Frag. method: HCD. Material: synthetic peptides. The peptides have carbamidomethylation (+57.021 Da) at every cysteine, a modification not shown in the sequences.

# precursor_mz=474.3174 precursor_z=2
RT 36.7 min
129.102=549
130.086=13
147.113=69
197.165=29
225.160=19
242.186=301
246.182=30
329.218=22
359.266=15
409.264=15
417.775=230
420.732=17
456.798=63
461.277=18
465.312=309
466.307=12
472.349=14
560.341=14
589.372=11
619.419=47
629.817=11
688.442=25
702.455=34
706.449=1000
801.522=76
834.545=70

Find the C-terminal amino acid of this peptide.
Lysine, K.

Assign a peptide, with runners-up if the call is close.
- LKSFLLVK | high

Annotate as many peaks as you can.
ion	m/z
y_1-18	129.102
y_1-17	130.086
y_1	147.113
b_2-17	225.160
b_2	242.186
y_2	246.182
b_3	329.218
y_3	359.266
y_7-17^2	409.264
y_7^2	417.775
int SFLL	461.277
precursor-18^2	465.312
y_4	472.349
b_5	589.372
y_5	619.419
y_6-18	688.442
b_6	702.455
y_6	706.449
b_7	801.522
y_7	834.545

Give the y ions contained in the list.
y1, y2, y3, y4, y5, y6 and y7.

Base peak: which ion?
m/z 706.449 corresponds to y_6, i.e. the last 6 residues (SFLLVK), charge 1+.

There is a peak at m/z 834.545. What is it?
Assignment for m/z 834.545: y_7, i.e. the last 7 residues (KSFLLVK), charge 1+.

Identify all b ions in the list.
b2, b3, b5, b6 and b7.